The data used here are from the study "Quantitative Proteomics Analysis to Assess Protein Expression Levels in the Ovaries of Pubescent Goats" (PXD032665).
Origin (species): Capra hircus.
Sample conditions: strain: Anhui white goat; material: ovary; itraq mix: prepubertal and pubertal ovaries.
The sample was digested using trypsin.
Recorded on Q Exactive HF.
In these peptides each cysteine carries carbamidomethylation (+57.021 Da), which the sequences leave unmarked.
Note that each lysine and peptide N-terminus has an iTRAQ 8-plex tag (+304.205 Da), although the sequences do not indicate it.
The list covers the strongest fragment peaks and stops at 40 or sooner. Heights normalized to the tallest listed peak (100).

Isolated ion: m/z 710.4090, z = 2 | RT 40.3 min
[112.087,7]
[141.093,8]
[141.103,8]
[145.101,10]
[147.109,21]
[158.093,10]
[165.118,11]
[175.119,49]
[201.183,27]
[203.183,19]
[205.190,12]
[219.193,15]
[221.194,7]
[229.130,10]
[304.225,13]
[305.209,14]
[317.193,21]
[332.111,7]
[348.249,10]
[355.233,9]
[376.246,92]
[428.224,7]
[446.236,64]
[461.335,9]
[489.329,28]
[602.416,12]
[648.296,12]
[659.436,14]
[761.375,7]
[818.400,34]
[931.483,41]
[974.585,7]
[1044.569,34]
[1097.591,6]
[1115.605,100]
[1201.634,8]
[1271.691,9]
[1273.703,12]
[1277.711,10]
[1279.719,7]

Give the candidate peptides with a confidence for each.
AILGISDEAAR, 99%

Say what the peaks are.
imm R-NH3 112.087
y1-NH3+ 158.093
y1+ 175.119
y2-NH3+ 229.130
y3+ 317.193
SDE internal 332.111
a1+ 348.249
b1+ 376.246
y4-H2O+ 428.224
y4+ 446.236
a2+ 461.335
b2+ 489.329
b3+ 602.416
y6+ 648.296
b4+ 659.436
y7+ 761.375
y8+ 818.400
y9+ 931.483
b7+ 974.585
y10+ 1044.569

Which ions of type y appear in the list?
y1, y3, y4, y6, y7, y8, y9 and y10.

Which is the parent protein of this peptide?
Cysteine--tRNA ligase, cytoplasmic (CARS1, A0A452FSZ5), residues 9 to 19 (shared; other genes: 1).